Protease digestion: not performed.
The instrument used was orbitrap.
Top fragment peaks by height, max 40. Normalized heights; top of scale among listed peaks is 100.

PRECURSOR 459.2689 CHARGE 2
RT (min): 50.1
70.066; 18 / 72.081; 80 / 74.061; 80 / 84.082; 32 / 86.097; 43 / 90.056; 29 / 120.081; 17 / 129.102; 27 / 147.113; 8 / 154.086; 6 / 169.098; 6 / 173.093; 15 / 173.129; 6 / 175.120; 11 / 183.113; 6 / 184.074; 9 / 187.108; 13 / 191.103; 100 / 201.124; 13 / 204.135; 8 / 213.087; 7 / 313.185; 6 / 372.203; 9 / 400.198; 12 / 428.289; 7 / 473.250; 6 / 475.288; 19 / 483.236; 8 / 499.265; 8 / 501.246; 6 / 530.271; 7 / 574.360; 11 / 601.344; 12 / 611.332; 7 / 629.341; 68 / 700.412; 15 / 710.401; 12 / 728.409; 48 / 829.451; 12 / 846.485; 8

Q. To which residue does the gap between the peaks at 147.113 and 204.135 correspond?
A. The match is glycine (G): gap 57.022, residue mass 57.021.

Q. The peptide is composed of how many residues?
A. 9 residues.

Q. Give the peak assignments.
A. 147.11 y1+; 204.14 y2+; 475.29 y5+; 574.36 y6+; 129.10 y1-H2O+; 187.11 y2-NH3+; 201.12 y4-NH3++; 213.09 b2-H2O+; 72.08 immonium V; 74.06 immonium T; 84.08 immonium K-NH3; 86.10 immonium L/I

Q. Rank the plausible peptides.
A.
#1 ETLVGTIGK (confidence 98%)

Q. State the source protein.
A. M-phase phosphoprotein 6 (MPHOSPH6, Q99547), residues 119 to 127.

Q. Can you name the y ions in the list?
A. y1, y2, y5 and y6.